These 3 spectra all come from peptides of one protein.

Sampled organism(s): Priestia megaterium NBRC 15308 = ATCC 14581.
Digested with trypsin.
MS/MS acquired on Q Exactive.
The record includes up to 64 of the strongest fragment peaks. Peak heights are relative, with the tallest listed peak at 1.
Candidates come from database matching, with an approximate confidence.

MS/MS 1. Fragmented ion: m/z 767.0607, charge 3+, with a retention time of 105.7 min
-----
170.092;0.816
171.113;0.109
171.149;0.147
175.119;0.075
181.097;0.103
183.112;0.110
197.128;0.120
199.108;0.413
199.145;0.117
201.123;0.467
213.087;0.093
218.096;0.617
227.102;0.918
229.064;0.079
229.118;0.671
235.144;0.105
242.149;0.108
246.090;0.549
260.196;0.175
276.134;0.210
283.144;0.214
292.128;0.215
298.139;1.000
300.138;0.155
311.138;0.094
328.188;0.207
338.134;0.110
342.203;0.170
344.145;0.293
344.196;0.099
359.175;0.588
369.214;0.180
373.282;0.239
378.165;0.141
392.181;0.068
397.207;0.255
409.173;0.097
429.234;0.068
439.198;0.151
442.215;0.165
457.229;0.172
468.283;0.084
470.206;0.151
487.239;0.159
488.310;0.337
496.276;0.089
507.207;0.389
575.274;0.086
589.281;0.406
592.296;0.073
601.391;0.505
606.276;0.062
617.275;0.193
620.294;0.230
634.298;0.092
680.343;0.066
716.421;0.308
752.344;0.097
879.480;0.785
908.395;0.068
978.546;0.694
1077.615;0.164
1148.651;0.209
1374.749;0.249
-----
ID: NMIGAFYQPEAVVYDIDLLK (prob. 0.99)
Assignments: 218.096 a2+ | 229.064 b2-NH3+ | 242.149 int. IGA | 246.090 b2+ | 260.196 y2+ | 276.134 int. GAF | 298.139 int. PEA | 342.203 int. IDL | 344.145 int. DID | 359.175 b3+ | 373.282 y3+ | 378.165 int. VYD | 392.181 int. YDI | 397.207 int. PEAV | 439.198 int. FYQ | 457.229 int. DIDL | 470.206 b5-NH3+ | 487.239 b5+ | 488.310 y4+ | 496.276 int. PEAVV | 507.207 int. YDID | 601.391 y5+ | 617.275 b6-NH3+ | 634.298 b6+ | 716.421 y6+ | 879.480 y7+ | 908.395 b8-NH3+ | 978.546 y8+ | 1077.615 y9+ | 1148.651 y10+ | 1374.749 y12+

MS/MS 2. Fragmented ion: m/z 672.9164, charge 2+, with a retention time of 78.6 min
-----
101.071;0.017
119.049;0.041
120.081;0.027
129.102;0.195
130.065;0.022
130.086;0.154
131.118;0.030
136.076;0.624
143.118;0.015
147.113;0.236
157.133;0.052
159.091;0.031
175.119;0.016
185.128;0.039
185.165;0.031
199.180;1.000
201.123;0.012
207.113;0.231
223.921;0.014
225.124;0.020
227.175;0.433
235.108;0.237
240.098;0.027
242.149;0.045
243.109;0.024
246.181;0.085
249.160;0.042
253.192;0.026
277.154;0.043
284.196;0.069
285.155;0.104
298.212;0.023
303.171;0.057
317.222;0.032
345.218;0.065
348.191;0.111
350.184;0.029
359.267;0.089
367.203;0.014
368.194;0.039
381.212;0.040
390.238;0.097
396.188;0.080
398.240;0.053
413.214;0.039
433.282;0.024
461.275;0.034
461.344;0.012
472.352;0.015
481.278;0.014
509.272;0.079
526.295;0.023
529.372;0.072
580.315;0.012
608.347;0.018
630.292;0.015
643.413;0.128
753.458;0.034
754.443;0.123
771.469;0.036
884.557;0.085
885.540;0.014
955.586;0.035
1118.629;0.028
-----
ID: LIYAIQNGILVK (prob. 0.99)
Assignments: 101.071 immonium Q | 129.102 y1-H2O+ | 130.086 y1-NH3+ | 136.076 immonium Y | 147.113 y1+ | 157.133 int. AI-CO | 185.128 int. AI | 199.180 a2+ | 207.113 int. YA-CO | 227.175 b2+ | 235.108 int. YA | 242.149 int. IQ | 243.109 int. QN | 246.181 y2+ | 249.160 int. IY-CO | 277.154 int. IY | 284.196 int. GIL | 285.155 int. NGI | 348.191 int. IYA | 359.267 y3+ | 390.238 b3+ | 398.240 int. NGIL | 413.214 int. IQNG | 433.282 a4+ | 461.275 b4+ | 472.352 y4+ | 529.372 y5+ | 643.413 y6+ | 754.443 y7-NH3+ | 771.469 y7+ | 884.557 y8+ | 955.586 y9+

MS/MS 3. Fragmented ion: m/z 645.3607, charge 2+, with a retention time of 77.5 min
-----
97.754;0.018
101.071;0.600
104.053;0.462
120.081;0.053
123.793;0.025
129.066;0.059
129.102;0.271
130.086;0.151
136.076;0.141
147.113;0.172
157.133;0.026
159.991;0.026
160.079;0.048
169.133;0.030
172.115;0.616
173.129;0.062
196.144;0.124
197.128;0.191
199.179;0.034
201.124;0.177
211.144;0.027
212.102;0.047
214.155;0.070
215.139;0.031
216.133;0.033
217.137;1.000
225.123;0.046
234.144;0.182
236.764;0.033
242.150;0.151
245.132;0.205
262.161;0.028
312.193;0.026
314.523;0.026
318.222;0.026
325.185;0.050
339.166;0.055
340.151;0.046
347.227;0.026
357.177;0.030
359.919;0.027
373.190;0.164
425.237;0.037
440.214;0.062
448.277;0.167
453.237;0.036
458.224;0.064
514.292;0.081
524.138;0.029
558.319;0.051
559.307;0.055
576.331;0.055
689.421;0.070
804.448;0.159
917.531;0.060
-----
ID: MLQIDIQTLSK (prob. 0.99)
Assignments: 101.071 immonium Q | 104.053 immonium M | 129.102 y1-H2O+ | 130.086 y1-NH3+ | 147.113 y1+ | 173.129 int. LS-CO | 197.128 int. TL-H2O | 201.124 int. LS | 214.155 int. LQ-CO | 215.139 int. TL | 216.133 y2-H2O+ | 217.137 a2+ | 234.144 y2+ | 242.150 int. LQ | 245.132 b2+ | 347.227 y3+ | 357.177 int. QID | 373.190 b3+ | 448.277 y4+ | 458.224 int. DIQT | 514.292 y9-H2O++ | 558.319 y5-H2O+ | 559.307 y5-NH3+ | 576.331 y5+ | 689.421 y6+ | 804.448 y7+ | 917.531 y8+

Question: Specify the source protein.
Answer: 3-dehydroquinate synthase (aroB, A0A0B6AKB6).

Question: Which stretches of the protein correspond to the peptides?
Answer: MLQIDIQTLSK (1-11), NMIGAFYQPEAVVYDIDLLK (152-171), LIYAIQNGILVK (215-226).

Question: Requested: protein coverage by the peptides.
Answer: Of the 360 residues in the protein, the peptides cover 43, or 12%.